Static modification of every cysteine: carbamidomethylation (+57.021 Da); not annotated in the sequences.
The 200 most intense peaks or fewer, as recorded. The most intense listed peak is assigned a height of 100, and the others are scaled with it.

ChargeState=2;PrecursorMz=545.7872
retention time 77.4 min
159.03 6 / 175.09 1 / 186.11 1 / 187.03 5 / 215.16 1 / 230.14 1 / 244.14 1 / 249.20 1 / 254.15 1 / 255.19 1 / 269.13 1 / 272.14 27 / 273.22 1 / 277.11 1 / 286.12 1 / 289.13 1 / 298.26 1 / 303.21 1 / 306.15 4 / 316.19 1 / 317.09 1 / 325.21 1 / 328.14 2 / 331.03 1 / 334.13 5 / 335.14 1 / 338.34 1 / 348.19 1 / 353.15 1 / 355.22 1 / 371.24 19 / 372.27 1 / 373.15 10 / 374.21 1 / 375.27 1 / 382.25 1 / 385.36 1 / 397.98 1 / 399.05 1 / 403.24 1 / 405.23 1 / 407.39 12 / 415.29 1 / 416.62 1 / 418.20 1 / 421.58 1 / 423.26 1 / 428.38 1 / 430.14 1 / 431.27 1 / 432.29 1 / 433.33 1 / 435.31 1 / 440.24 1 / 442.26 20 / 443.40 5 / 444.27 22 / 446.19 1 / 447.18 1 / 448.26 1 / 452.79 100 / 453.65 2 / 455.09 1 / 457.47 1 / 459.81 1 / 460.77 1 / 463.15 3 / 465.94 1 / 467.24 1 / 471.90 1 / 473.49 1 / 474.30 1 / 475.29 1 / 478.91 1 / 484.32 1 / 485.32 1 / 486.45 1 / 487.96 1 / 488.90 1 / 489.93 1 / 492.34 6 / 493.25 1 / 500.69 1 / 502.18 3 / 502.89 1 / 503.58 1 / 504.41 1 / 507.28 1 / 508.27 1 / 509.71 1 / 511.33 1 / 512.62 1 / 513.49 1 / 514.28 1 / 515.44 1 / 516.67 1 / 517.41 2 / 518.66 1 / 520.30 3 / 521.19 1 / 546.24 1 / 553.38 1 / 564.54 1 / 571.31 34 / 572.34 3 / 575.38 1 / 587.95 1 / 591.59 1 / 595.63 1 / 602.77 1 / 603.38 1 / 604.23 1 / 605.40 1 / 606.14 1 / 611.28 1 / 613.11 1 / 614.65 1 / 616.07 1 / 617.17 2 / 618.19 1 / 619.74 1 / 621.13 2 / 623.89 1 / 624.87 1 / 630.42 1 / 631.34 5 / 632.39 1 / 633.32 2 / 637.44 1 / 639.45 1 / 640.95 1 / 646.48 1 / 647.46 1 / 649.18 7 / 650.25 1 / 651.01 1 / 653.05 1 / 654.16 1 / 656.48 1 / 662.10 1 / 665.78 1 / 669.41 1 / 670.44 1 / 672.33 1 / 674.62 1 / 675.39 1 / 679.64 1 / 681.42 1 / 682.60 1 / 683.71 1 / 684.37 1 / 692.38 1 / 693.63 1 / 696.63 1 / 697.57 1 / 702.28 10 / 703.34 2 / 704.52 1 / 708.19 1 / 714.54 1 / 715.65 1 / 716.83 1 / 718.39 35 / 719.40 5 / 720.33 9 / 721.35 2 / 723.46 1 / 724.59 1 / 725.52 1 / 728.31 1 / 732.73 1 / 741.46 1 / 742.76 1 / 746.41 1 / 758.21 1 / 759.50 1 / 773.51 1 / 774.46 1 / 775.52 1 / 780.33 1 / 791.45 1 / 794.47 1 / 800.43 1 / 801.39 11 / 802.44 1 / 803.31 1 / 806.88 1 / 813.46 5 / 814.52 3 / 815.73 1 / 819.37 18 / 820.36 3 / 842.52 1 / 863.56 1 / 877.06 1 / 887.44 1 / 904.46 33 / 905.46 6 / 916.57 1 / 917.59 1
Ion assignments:
y7²⁺	452.79
y6	718.39
y5	571.31
y7	904.46
y2	272.14
y4	442.26
y3	371.24
b7	819.37
b7-H2O	801.39
b6-H2O	702.28
b3	373.15
b6	720.33
b5	649.18
y7 13C	905.46
a4	492.34
y4 13C	443.40
y6 13C	719.40
b5-H2O	631.34
b2	187.03
y5 13C	572.34
b7 13C	820.36
b4	520.30
b6 13C	721.35
b7-H2O 13C	802.44
b3 13C	374.21
y3 13C	372.27
b5-H2O 13C	632.39
b5 13C	650.25
b4 13C	521.19
Rank 1: SVWFEAVPR
Reliability: 99%
Runners-up: none close
Mods: none | Bonds covered: 6 of 8 | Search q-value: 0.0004 | Protein match: Solute-binding protein family 5 domain-containing protein (mhp164, Q601N8) | Protein positions: 589-597 | Neutral mass: 1089.560 Da

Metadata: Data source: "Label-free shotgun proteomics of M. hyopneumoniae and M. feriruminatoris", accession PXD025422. Organisms in this study: Mesomycoplasma hyopneumoniae 232 and Mycoplasma feriruminatoris. Sample conditions: strain: 232; material: cells; medium: Hayflick medium without glucose with 0.5% sodium pyruvate; time: 48 h growth. For digestion, trypsin was used. The measurements used LTQ Orbitrap Velos as the mass spectrometer and CID for fragmentation. Fragment tolerance: 0.5 m/z.